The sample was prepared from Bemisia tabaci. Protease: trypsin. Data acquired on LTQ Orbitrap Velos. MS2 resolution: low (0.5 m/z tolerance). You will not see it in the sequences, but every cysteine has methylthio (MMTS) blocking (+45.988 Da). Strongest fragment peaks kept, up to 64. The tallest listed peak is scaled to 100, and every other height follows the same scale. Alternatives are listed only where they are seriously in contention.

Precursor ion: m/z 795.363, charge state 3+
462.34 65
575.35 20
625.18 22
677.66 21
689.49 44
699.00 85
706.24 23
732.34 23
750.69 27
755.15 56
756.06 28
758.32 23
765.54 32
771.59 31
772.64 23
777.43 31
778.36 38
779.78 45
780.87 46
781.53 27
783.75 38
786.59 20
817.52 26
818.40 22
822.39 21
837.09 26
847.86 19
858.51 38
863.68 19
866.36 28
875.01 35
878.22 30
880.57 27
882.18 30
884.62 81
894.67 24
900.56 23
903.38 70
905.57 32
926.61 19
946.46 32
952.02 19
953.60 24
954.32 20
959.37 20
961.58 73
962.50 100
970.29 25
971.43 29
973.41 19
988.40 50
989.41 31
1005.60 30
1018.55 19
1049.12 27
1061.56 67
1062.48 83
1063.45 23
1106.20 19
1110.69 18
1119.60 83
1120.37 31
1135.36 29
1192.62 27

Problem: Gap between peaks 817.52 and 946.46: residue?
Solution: The difference is 128.94, which corresponds to glutamate (E), residue mass 129.04.

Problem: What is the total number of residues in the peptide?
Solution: 20 amino acid residues.

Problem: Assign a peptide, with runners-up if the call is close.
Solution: NFSEFSYIFGMDEQNISDLK, 99%

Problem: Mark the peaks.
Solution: y4 at 462.34; y5 at 575.35; b5 or y11^2 at 625.18; y6 at 689.49; y12^2 at 699.00; y7 at 817.52; y14^2 at 837.09; y15^2 at 880.57; b15^2 at 905.57; y8 at 946.46; y16^2 at 954.32; b8-NH3 at 971.43; b8 at 988.40; b8 isotope at 989.41; b17^2 at 1005.60; y17^2 at 1018.55; y9 at 1061.56; y18^2 at 1062.48; b19-H2O^2 at 1110.69; b19^2 at 1119.60; b9 or y19^2 at 1135.36; y10 or b10 at 1192.62

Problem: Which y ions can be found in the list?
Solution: y4, y5, y6, y7, y8, y9, y12, y14, y15, y16, y17 and y18.

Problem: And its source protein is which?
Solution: Phosphotyrosine protein phosphatase I domain-containing protein (BEMITA_LOCUS12598, A0A9P0F8K4), residues 142 to 161.

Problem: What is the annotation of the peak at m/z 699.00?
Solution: m/z 699.00 represents y12^2, namely the last 12 residues (FGMDEQNISDLK), charge 2+.

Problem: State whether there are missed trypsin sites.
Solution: The peptide contains none.